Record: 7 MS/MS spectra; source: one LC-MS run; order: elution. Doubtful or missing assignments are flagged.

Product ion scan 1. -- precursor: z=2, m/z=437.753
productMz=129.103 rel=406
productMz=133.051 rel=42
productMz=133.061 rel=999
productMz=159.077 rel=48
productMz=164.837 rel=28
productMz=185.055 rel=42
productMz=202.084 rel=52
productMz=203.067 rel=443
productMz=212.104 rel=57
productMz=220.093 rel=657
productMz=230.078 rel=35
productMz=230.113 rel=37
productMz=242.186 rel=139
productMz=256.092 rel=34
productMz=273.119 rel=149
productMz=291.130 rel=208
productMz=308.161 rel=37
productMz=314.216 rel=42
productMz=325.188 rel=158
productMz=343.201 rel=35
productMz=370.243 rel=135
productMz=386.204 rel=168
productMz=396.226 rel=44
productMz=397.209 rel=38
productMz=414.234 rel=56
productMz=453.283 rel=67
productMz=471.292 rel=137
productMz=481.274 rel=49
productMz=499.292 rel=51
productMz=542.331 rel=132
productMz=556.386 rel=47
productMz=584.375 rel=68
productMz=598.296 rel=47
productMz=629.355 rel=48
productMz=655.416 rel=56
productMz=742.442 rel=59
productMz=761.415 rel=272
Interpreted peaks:
y1: 133.061
y2: 220.093
y3: 291.130
y7: 761.415
b2: 242.186
b3: 370.243
b4: 471.292
b5: 584.375
b6: 655.416
b7: 742.442
y2-H2O: 202.084
y2-NH3: 203.067
y3-H2O: 273.119
y4-H2O: 386.204
b4-H2O: 453.283
internal AS: 159.077
internal QT-H2O: 212.104
internal QT: 230.113
internal QTIA: 414.234
Hits:
1. IKQTIASN (prob. 0.99)
Calculated monoisotopic mass: 873.4920 Da
Intensity explained: 74%
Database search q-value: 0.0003
Taxon: Bos taurus
Cleavage: one end was not made by the enzyme

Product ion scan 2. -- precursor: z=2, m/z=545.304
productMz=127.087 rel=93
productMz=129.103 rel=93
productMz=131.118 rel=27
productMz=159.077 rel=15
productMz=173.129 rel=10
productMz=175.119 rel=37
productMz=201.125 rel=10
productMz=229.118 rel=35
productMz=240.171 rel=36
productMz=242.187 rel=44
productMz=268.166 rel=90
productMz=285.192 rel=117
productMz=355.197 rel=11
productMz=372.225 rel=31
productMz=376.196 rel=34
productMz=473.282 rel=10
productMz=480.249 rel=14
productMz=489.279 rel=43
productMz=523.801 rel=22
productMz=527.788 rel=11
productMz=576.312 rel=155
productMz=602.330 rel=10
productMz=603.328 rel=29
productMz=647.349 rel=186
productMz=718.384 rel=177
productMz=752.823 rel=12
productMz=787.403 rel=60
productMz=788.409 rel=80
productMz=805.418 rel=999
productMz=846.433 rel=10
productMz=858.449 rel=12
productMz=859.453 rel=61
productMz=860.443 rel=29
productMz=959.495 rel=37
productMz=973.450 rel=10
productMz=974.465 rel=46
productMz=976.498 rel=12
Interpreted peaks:
y1: 175.119
y3: 376.196
y4: 489.279
y5: 576.312
y6: 647.349
y7: 718.384
y8: 805.418
b2: 285.192
b3: 372.225
y8-H2O: 787.403
y9-NH3: 959.495
y9-NH3^2: 480.249
b2-NH3: 268.166
b3-NH3: 355.197
internal SA: 159.077
internal SL-CO: 173.129
internal SL: 201.125
Hits:
1. LK(carb)SAASLNSR (prob. 0.90)
Calculated monoisotopic mass: 1088.5938 Da
Intensity explained: 75%
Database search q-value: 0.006
Taxon: Bos taurus

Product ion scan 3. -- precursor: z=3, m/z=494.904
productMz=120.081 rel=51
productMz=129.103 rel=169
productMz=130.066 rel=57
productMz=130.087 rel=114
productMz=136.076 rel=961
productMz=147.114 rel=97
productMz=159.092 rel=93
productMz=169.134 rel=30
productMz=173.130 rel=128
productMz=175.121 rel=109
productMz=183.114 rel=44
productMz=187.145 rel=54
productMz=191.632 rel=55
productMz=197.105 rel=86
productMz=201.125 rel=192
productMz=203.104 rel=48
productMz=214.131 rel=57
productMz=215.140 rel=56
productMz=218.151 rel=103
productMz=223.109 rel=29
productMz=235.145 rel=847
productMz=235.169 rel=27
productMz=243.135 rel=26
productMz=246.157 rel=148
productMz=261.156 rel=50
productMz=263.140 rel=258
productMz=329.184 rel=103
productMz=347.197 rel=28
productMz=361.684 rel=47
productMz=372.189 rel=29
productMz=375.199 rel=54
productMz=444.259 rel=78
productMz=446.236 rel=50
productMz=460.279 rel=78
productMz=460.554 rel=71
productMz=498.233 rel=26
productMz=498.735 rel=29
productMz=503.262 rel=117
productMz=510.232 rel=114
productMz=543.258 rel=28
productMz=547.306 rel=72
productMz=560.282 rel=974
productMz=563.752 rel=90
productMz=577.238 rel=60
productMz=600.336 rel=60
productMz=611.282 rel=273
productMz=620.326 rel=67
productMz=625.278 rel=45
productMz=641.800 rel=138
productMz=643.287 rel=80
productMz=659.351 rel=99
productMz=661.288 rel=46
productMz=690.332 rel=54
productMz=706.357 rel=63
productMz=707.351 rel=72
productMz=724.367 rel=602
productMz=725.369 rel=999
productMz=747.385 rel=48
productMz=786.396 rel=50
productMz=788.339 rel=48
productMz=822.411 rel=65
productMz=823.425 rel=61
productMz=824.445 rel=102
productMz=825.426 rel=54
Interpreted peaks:
y1: 175.121
y2: 246.157
y3: 375.199
y4: 446.236
y5: 503.262
y6: 560.282
y7: 659.351
y8: 822.411
b2: 203.104
b6: 661.288
y6-NH3: 543.258
b6-H2O: 643.287
imm Y: 136.076
imm W: 159.092
Hits:
1. TTWSGQYVGGAEAR (prob. 0.99)
Calculated monoisotopic mass: 1481.6899 Da
Intensity explained: 32%
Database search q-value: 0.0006
Taxon: Streptomyces avidinii
Cleavage: one end was not made by the enzyme

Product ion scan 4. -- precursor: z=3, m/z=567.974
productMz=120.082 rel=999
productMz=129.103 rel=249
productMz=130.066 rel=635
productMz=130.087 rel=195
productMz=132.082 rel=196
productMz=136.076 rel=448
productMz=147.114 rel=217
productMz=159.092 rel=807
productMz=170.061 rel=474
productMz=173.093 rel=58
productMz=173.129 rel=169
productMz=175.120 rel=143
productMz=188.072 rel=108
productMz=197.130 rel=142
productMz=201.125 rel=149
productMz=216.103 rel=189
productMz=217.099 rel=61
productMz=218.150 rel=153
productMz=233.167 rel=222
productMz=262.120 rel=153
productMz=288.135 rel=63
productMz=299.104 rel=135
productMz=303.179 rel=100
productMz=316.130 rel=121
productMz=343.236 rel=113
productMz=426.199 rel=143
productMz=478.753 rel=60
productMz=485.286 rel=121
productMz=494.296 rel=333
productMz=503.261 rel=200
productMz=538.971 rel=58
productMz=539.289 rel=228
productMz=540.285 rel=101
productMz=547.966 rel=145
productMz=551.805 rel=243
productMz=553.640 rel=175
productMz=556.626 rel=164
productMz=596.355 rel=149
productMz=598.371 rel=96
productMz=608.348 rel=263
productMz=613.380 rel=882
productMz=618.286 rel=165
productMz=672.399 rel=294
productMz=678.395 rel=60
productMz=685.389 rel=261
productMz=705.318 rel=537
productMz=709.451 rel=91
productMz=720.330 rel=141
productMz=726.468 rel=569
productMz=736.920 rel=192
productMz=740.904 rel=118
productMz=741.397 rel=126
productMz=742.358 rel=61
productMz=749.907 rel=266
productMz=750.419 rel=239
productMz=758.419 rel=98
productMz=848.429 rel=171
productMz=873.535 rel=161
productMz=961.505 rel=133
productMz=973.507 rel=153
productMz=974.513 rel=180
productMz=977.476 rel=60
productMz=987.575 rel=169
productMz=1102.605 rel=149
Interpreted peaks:
y1: 147.114
y3: 343.236
y5: 613.380
y6: 726.468
y7: 873.535
y8: 987.575
y8^2: 494.296
y9: 1102.605
y9^2: 551.805
y10^2: 608.348
y12^2: 758.419
b2: 316.130
y1-H2O: 129.103
y1-NH3: 130.087
y5-NH3: 596.355
y11-NH3^2: 685.389
y12-NH3^2: 749.907
a2: 288.135
internal PV: 197.130
internal NF: 262.120
imm F: 120.082
imm W: 159.092
Hits:
1. WEK(carb)LDNFINRPVK (prob. 0.90)
Calculated monoisotopic mass: 1700.8998 Da
Intensity explained: 47%
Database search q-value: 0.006
Taxon: Escherichia coli

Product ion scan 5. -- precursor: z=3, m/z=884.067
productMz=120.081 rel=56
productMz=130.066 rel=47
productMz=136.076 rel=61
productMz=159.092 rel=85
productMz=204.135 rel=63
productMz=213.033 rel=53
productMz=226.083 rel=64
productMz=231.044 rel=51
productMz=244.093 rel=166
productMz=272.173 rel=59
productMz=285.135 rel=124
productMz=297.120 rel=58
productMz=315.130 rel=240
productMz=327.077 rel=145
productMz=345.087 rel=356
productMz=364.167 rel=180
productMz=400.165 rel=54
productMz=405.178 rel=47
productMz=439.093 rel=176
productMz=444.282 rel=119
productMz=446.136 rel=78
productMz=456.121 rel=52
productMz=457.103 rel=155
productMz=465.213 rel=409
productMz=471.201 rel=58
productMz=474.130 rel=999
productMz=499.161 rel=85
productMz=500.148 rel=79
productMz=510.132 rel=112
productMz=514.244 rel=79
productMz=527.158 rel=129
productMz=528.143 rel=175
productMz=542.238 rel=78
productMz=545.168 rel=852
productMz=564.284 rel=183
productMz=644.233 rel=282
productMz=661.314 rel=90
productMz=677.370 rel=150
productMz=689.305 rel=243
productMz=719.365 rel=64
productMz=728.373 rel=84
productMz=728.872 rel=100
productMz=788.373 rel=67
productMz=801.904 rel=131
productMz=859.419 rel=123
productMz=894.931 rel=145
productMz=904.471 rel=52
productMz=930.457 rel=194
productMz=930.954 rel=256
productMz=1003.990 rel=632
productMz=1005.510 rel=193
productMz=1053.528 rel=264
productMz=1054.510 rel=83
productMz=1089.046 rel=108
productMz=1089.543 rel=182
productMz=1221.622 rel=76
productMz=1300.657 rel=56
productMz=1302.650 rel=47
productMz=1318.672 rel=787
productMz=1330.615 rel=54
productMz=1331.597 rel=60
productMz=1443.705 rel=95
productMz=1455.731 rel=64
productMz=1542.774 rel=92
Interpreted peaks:
y2: 204.135
y3: 364.167
y4: 465.213
y5: 564.284
y6: 677.370
y11: 1221.622
y12: 1318.672
y13: 1455.731
y13^2: 728.373
y14^2: 801.904
y15^2: 859.419
y16^2: 894.931
y17^2: 930.457
y18^2: 1003.990
y19^2: 1053.528
y20^2: 1089.046
b2: 231.044
b3: 345.087
b4: 474.130
b5: 545.168
b6: 644.233
y12-H2O: 1300.657
y13-H2O^2: 719.365
b2-H2O: 213.033
b3-H2O: 327.077
b4-H2O: 456.121
b4-NH3: 457.103
b5-H2O: 527.158
b5-NH3: 528.143
a4: 446.136
internal NE-H2O: 226.083
internal NE: 244.093
internal FH: 285.135
internal NEA-H2O: 297.120
internal NEA: 315.130
internal DFH: 400.165
internal FAAD: 405.178
internal ADFH: 471.201
imm F: 120.081
y13^2 isotope: 728.872
y17^2 isotope: 930.954
y20^2 isotope: 1089.543
Hits:
1. C(pyrocam)SNEAVFAADFHPTDTNIIVTC(cam)GK (prob. 0.75)
2. something else (prob. 0.25)

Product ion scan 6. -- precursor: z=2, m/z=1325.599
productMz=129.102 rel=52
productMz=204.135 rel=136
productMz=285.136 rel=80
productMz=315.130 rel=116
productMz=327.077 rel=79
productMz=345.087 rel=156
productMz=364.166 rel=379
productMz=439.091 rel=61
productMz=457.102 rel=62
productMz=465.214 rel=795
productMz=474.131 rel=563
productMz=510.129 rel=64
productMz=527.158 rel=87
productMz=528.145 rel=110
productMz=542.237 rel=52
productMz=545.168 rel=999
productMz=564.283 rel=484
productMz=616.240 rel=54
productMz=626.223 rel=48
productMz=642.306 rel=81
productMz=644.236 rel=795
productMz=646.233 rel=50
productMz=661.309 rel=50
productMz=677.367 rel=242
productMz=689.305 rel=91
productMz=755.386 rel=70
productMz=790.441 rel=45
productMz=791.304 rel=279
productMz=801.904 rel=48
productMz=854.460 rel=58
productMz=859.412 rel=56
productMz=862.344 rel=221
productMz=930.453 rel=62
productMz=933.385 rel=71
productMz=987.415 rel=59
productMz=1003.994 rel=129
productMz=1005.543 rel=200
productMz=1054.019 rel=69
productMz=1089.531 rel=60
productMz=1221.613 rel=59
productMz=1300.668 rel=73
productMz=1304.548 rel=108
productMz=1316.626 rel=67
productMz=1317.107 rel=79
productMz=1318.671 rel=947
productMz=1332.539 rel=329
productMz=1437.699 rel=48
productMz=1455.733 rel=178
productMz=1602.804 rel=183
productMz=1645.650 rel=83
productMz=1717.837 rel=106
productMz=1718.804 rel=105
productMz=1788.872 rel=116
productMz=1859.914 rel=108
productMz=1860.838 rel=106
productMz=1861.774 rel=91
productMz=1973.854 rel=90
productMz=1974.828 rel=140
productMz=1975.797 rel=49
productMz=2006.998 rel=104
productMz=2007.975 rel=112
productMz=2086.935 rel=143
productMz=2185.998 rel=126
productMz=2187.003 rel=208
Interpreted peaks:
y2: 204.135
y3: 364.166
y4: 465.214
y5: 564.283
y6: 677.367
y7: 790.441
y9: 1005.543
y11: 1221.613
y12: 1318.671
y13: 1455.733
y14: 1602.804
y14^2: 801.904
y15: 1717.837
y15^2: 859.412
y16: 1788.872
y17: 1859.914
y17^2: 930.453
y18: 2006.998
y18^2: 1003.994
b3: 345.087
b4: 474.131
b5: 545.168
b6: 644.236
b7: 791.304
b8: 862.344
b9: 933.385
b12: 1332.539
b15: 1645.650
b18: 1973.854
b18^2: 987.415
b19: 2086.935
b20: 2185.998
y1-H2O: 129.102
y12-H2O: 1300.668
b3-H2O: 327.077
b4-NH3: 457.102
b5-H2O: 527.158
b5-NH3: 528.145
b6-H2O: 626.223
a6: 616.240
a12: 1304.548
p-NH3^2: 1317.107
internal FH: 285.136
internal NEA: 315.130
b20 isotope: 2187.003
Hits:
1. C(pyrocam)SNEAVFAADFHPTDTNIIVTC(cam)GK (prob. 0.70)
2. something else (prob. 0.30)

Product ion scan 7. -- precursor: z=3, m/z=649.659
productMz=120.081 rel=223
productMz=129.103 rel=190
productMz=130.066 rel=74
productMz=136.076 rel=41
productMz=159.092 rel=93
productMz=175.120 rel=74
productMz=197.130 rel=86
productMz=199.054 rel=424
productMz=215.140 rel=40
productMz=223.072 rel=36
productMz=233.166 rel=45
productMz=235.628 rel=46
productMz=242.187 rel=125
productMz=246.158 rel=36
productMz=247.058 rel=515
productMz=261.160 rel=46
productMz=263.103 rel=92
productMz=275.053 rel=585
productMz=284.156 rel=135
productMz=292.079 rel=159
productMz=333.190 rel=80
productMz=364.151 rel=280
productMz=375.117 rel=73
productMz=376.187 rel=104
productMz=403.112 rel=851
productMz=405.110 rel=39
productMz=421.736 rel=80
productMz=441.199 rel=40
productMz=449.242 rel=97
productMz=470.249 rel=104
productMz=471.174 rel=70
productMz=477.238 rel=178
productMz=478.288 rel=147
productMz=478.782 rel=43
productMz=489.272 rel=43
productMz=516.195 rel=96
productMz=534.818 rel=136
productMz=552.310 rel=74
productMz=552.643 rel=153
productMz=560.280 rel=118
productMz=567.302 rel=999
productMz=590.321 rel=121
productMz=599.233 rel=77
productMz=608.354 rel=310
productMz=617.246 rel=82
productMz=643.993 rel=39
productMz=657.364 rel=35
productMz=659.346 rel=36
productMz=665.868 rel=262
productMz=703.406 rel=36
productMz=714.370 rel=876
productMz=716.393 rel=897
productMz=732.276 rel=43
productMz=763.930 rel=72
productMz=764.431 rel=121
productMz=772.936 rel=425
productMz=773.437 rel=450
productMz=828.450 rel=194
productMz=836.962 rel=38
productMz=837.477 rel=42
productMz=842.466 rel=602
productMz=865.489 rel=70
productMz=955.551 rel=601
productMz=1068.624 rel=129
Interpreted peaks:
y1: 175.120
y2: 246.158
y3: 333.190
y4: 470.249
y4^2: 235.628
y5: 567.302
y5^2: 284.156
y6: 714.370
y7: 842.466
y7^2: 421.736
y8: 955.551
y9: 1068.624
y9^2: 534.818
y10^2: 608.354
y11^2: 665.868
y12^2: 716.393
y13^2: 772.936
y14^2: 836.962
b2: 275.053
b3: 403.112
b4: 516.195
b5: 617.246
b6: 732.276
y13-H2O^2: 763.930
y14-NH3^2: 828.450
b5-H2O: 599.233
a2: 247.058
a3: 375.117
internal LT-H2O: 197.130
internal LT: 215.140
internal FI-CO: 233.166
internal LK: 242.187
internal FI: 261.160
internal DF: 263.103
internal TDF: 364.151
internal DFI: 376.187
internal LTDF: 477.238
internal DFIL: 489.272
imm F: 120.081
y13-H2O^2 isotope: 764.431
y13^2 isotope: 773.437
Hits:
1. C(pyrocam)MQLTDFILKFPHSAR (prob. 0.75)
2. something else (prob. 0.25)

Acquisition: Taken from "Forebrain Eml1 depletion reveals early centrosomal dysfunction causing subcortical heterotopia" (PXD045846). The specimen is from Mus musculus. The study maps the proximity interactome of EML1, a gene linked to subcortical heterotopia, and how it changes with the heterotopia-associated T243A mutation. Neuro2A cells expressing BioID-tagged wild-type EML1 or EML1 T243A, or untransfected control cells, were labelled with biotin, and biotinylated proteins were enriched on streptavidin and identified by LC-MS/MS in three independent sets. Protein digestion was performed with trypsin. The spectra come from Q Exactive, and fragmentation was by HCD.